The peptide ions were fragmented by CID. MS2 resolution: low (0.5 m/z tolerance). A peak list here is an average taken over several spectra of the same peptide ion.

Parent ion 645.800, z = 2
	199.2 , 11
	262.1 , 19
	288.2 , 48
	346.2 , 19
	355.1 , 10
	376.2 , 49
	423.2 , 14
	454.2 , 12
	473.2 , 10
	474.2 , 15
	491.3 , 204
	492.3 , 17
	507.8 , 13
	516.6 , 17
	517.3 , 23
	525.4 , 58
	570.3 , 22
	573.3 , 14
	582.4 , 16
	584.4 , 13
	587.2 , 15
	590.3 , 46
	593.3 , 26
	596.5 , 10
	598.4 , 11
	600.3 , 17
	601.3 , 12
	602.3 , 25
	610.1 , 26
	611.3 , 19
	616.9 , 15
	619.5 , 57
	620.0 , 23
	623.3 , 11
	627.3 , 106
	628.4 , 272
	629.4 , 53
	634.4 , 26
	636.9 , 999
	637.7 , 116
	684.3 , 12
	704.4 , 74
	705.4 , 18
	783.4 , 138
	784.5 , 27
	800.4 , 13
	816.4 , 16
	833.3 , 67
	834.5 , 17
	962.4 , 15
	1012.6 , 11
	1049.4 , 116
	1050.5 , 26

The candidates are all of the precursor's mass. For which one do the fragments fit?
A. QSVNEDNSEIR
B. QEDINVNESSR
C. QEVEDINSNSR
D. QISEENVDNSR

The peptide is QISEENVDNSR (D). Matched b and y ions stand at 1 for A, 4 for B, 4 for C and 11 for D.

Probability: 99%
Explained peaks: y3 (376.2), y4 (491.3), y4 iso1 (492.3), y9(2+) (525.4), b5-NH3 (570.3), y5 (590.3), precursor-H2O(2+) (636.9), y6 (704.4), y6 iso1 (705.4), b7-NH3 (783.4), b7-NH3 iso1 (784.5), y7 (833.3), y9 (1049.4), y9 iso1 (1050.5)